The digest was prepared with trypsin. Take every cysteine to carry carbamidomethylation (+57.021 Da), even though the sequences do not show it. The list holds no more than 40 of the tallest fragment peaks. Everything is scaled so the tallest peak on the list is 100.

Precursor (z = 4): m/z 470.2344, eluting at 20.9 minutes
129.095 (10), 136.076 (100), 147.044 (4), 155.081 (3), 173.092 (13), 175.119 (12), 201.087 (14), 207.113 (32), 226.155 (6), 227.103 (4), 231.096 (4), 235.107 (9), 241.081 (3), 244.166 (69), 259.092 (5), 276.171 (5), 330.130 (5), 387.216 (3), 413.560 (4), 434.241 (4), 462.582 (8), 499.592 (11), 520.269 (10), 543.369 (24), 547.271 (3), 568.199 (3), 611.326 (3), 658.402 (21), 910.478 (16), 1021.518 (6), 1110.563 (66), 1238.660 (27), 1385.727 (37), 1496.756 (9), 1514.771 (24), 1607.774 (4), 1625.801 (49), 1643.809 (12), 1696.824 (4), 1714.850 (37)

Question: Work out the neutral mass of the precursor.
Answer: 1876.908 Da, from (m/z − 1.00728) × 4.

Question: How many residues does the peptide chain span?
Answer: Residues: 15.

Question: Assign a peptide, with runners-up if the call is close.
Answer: YAEEFKAEHDDLVRR [very strong]

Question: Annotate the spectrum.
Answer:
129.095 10 ?
136.076 100 immonium Y
147.044 4 ?
155.081 3 ?
173.092 13 int(AE-CO)
175.119 12 y1+
201.087 14 int(AE)
207.113 32 a2+
226.155 6 ?
227.103 4 ?
231.096 4 int(EE-CO)
235.107 9 b2+
241.081 3 int(EE-H2O)
244.166 69 ?
259.092 5 int(EE)
276.171 5 int(FK)
330.130 5 int(AEE)
387.216 3 y6++
413.560 4 y10+++
434.241 4 ?
462.582 8 y11+++
499.592 11 ?
520.269 10 y8++
543.369 24 y4+
547.271 3 y9-NH3++
568.199 3 ?
611.326 3 y10-NH3++
658.402 21 y5+
910.478 16 y7+
1021.518 6 y8-H2O+
1110.563 66 y9+
1238.660 27 y10+
1385.727 37 y11+
1496.756 9 y12-H2O+
1514.771 24 y12+
1607.774 4 ?
1625.801 49 y13-H2O+
1643.809 12 y13+
1696.824 4 y14-H2O+
1714.850 37 y14+